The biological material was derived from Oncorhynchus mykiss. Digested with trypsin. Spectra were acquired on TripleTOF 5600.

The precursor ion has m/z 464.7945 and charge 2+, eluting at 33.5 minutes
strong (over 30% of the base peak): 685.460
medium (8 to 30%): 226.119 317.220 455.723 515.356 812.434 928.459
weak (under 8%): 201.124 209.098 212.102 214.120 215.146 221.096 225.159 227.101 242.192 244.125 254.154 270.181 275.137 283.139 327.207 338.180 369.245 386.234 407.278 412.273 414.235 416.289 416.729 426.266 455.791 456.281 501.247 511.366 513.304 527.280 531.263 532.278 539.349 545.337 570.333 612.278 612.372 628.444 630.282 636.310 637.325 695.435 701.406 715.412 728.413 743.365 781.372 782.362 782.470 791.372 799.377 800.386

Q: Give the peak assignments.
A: 317.22 is y3 +GIK, 416.29 is y4 +V, 515.36 is y5 +V, 628.44 is y6 +I, 685.46 is y7 +G, 407.28 is y8++ +K, 244.13 is b2 +DK, 414.24 is b4 +GI, 513.30 is b5 +V, 612.37 is b6 +V, 782.47 is b8 +GI, 226.12 is b2-H2O, 227.10 is b2-NH3, 283.14 is b3-H2O, 455.79 is p-H2O++, 456.28 is p-NH3++, 270.18 is int. GIV

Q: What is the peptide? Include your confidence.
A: DKGIVVGIK
P(correct): 0.99
Alternative assignments: -

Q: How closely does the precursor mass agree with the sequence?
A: The expected m/z is 464.7949, making the error -0.9 ppm.

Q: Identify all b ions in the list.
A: b2, b4, b5, b6 and b8.